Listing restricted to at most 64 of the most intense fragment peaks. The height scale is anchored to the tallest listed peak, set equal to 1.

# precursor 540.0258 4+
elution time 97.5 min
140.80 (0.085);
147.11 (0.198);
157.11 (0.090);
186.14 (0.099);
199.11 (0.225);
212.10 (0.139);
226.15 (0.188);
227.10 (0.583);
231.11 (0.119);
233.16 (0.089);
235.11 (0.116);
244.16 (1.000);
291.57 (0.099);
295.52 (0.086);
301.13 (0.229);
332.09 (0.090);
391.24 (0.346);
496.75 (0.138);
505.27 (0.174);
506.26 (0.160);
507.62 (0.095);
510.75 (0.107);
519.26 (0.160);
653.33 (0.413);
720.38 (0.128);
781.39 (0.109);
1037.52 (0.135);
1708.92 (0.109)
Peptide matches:
1) YHKYNLFAPEIQFDFPK (prob. 99%)
PTMs: none | Elemental formula: C106H145N23O26 | Precursor mass error: +0.5 ppm | Backbone bonds with an ion: 8 of 16 | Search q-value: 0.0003
Peak assignments: 147.11 [y1 +K], 244.16 [y2 +P], 391.24 [y3 +F], 506.26 [y4 +D], 653.33 [y5 +F], 781.39 [y6 +Q], 301.13 [b2 +YH], 1037.52 [b8], 519.26 [b8 2+], 226.15 [y2-H2O], 510.75 [b8-NH3 2+], 199.11 [internal PE-CO], 227.10 [internal PE]

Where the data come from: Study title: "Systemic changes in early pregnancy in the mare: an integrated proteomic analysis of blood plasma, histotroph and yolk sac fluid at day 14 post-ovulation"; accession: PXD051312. The sample material stems from Equus caballus. The proteins were cleaved with trypsin. Fragmentation | HCD.